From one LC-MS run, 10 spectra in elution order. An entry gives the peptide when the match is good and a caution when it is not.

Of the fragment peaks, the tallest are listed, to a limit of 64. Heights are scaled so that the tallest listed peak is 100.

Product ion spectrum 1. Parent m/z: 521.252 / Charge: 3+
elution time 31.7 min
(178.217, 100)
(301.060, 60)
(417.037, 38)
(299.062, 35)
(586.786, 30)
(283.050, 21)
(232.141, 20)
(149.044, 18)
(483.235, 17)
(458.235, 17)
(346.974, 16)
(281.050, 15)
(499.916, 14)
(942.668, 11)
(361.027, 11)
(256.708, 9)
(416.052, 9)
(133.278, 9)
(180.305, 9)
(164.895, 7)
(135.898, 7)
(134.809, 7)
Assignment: M(+15.99)K(+114.04)QEPVRTDDGR (confidence 90%)
Share of listed intensity explained: 17%
What each peak is:
y2+: 232.141
y8++: 458.235
p-CH4SO+++: 499.916
y10++: 586.786

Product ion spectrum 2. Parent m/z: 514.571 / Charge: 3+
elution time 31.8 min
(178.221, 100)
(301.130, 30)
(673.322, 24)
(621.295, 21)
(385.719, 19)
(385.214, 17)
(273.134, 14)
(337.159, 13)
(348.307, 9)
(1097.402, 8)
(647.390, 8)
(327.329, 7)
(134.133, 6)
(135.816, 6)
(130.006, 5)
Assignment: YHPDK(+114.04)NPNEGEK (confidence 60%)
What each peak is:
a2+: 273.134
b2+: 301.130
y6++: 337.159
y10++: 621.295
y6+: 673.322

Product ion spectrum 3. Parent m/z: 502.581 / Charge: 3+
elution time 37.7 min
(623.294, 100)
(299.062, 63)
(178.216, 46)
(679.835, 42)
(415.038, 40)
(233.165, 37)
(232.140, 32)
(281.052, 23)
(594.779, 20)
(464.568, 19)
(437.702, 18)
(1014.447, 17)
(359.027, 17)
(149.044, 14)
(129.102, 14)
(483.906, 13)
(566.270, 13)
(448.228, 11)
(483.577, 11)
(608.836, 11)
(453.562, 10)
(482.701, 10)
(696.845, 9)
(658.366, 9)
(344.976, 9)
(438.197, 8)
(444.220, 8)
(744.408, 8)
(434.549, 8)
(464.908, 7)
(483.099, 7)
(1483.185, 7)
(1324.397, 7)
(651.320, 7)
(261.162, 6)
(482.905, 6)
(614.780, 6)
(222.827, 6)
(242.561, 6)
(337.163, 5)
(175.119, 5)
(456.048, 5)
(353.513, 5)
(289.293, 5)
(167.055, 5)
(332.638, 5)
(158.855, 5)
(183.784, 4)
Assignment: FLK(+114.04)ENC(+57.02)RPDGR (confidence 99%)
Share of listed intensity explained: 35%
What each peak is:
y1+: 175.119
y2+: 232.140
a2+: 233.165
b2+: 261.162
y7++: 437.702
y4+: 444.220
y10+++: 453.562
y9-NH3++: 614.780
y9++: 623.294
y10++: 679.835

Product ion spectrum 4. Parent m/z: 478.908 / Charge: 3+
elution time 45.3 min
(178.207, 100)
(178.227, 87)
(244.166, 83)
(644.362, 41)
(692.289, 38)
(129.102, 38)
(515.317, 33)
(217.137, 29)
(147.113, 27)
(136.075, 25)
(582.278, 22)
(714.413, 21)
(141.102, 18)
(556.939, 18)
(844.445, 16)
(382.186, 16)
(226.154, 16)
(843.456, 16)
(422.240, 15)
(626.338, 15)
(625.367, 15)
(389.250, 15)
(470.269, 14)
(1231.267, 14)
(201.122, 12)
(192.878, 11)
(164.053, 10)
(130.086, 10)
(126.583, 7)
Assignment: MK(+114.04)GTC(+57.02)VEGTIPK (confidence 90%)
Share of listed intensity explained: 37%
What each peak is:
y1-H2O+: 129.102
y1-NH3+: 130.086
y1+: 147.113
y2-H2O+: 226.154
y2+: 244.166
y5+: 515.317
y6+: 644.362
b5+: 692.289

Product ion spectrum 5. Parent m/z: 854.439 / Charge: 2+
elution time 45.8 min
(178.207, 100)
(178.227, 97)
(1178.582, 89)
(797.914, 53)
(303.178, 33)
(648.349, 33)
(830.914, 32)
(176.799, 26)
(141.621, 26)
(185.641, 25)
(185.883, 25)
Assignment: VTSK(+114.04)SESQVTMLQR (confidence 60%)
What each peak is:
y2+: 303.178
y5+: 648.349
y10+: 1178.582

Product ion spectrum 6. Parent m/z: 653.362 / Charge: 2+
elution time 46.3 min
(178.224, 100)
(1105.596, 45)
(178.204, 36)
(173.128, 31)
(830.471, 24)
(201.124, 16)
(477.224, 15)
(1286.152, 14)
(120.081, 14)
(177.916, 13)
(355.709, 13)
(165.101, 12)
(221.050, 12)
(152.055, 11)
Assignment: TVFQENVK(+114.04)VK (confidence 50%); or TVFQENVKVK(+114.04) (confidence 5%)
The doubt is over which residue is modified.
What each peak is, assuming the first:
F immonium: 120.081
a2+: 173.128
b2+: 201.124
y6+: 830.471
y8+: 1105.596

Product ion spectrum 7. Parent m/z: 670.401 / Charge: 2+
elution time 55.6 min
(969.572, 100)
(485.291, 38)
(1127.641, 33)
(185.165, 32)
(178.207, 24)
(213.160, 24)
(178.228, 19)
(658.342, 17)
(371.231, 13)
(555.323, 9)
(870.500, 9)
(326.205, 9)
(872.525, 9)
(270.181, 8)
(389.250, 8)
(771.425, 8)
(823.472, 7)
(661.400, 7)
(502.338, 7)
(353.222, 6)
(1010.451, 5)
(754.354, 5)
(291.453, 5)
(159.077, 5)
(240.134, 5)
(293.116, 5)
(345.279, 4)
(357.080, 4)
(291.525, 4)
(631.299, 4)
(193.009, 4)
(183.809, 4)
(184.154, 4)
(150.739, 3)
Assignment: LVGTPGAELLK(+114.04)K (confidence 95%)
Share of listed intensity explained: 67%
What each peak is:
internal GT: 159.077
a2+: 185.165
b2+: 213.160
b3+: 270.181
b4-H2O+: 353.222
b4+: 371.231
y2+: 389.250
y8++: 485.291
y3+: 502.338
y10-H2O++: 555.323
p-H2O++: 661.400
y7+: 872.525
y8+: 969.572
y10+: 1127.641

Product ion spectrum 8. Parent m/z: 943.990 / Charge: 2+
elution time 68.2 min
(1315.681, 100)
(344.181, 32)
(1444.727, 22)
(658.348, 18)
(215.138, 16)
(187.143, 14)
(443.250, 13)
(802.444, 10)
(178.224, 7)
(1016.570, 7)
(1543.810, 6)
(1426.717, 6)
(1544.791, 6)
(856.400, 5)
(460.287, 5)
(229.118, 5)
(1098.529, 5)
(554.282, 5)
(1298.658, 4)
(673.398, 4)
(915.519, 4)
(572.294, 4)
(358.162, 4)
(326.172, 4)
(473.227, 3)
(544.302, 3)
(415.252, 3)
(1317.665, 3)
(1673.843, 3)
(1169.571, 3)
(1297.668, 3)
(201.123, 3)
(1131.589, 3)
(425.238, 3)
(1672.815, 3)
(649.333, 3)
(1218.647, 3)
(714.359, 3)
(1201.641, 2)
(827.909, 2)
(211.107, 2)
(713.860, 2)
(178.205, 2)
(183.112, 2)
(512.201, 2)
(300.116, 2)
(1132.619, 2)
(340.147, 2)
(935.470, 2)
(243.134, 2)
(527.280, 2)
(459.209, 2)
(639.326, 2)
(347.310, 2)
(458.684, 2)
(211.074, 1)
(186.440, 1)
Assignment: DLTLEENQVK(+114.04)KYHR (confidence 30%); or DLTLEENQVKK(+114.04)YHR (confidence 30%)
The doubt is over which residue is modified.
What each peak is, assuming the first:
internal LT-CO: 187.143
a2+: 201.123
b2-H2O+: 211.107
internal LT: 215.138
b2+: 229.118
internal LE: 243.134
internal TLE-H2O: 326.172
internal TLE: 344.181
a4+: 415.252
b4-H2O+: 425.238
b4+: 443.250
internal TLEE: 473.227
b5-H2O+: 554.282
b5+: 572.294
y9-H2O++: 649.333
y9++: 658.348
y10-H2O++: 713.860
y10-NH3++: 714.359
p-NH3++: 935.470
y9-H2O+: 1297.668
y9-NH3+: 1298.658
y9+: 1315.681
y10-H2O+: 1426.717
y10+: 1444.727

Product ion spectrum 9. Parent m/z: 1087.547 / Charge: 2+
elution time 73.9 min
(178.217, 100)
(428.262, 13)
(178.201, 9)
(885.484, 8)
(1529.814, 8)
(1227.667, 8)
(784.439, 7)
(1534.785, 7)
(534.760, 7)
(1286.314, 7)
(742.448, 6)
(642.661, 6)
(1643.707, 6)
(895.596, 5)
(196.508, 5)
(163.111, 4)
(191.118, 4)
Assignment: K(+114.04)AC(+57.02)GDSTLTQITAGLDPVGR (confidence 60%)
What each peak is:
y4+: 428.262
y8+: 784.439
y9+: 885.484
y12+: 1227.667

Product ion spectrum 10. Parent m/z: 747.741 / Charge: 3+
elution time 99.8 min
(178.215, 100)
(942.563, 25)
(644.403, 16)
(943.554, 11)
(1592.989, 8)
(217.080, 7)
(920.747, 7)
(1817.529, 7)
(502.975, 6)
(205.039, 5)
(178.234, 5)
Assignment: SENDLK(+114.04)ALQSVGQIVGEVLK (confidence 60%)
What each peak is:
b2+: 217.080
y6+: 644.403
y9+: 942.563

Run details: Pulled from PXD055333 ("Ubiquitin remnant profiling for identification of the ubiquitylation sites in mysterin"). Organism(s): Homo sapiens. Protein digestion was performed with trypsin. Acquisition details: instrument Orbitrap Fusion Lumos, fragmentation HCD.